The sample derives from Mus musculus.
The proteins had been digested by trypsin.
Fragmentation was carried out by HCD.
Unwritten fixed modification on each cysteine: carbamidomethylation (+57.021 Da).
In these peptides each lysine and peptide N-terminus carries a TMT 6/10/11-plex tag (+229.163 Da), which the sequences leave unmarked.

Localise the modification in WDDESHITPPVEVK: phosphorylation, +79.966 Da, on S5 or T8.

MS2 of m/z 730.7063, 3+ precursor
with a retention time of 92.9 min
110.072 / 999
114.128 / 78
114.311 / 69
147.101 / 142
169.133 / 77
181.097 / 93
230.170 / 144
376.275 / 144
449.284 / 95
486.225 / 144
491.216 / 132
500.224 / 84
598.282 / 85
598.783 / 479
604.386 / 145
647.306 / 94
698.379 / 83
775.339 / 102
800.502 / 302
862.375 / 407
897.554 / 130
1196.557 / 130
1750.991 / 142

T8 accounts for b6(2+) at 500.224 and b5 at 862.375, which S5 cannot do. The modification is on T8: WDDESHIT[+79.9663]PPVEVK.

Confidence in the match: 85%
Close rivals: WDDES[+79.9663]HITPPVEVK (5%)
Interpreted peaks (first sequence): 110.072 imm(H), 862.375 b5, 800.502 y5, 604.386 y3, 230.170 cleaved tag, 376.275 y1, 491.216 b6-18(2+), 897.554 y6, 775.339 b4, 449.284 y6(2+), 598.282 b8-98(2+), 500.224 b6(2+)